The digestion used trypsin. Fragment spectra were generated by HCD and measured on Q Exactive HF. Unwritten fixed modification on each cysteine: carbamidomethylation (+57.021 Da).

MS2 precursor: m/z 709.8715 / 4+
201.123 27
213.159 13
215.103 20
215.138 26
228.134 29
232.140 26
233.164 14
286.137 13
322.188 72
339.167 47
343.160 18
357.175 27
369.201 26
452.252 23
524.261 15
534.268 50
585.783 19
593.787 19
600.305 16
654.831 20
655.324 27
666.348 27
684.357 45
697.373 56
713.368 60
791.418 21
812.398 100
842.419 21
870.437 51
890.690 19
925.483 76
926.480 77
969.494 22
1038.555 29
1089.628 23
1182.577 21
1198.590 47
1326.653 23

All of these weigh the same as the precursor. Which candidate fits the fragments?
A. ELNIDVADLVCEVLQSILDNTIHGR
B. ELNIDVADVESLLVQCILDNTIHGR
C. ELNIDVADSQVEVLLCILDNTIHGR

Choice B, ELNIDVADVESLLVQCILDNTIHGR. Matched b and y ions stand at 9 for A, 13 for B and 10 for C.

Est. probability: 0.99
Identified fragments: {"201.123": "int SL", "213.159": "int LV", "215.103": "int DV", "215.138": "a2", "228.134": "int LN", "232.140": "y2", "286.137": "int DVA", "339.167": "b3-H2O", "343.160": "int NID", "357.175": "b3", "369.201": "y3", "452.252": "b4-H2O", "654.831": "y11-H2O++", "655.324": "y11-NH3++", "666.348": "b6-H2O", "684.357": "b6", "697.373": "y6", "713.368": "y12++", "812.398": "y7", "842.419": "a8", "870.437": "b8", "925.483": "y8", "926.480": "y8 isotope", "969.494": "b9", "1038.555": "y9", "1198.590": "y10", "1326.653": "y11"}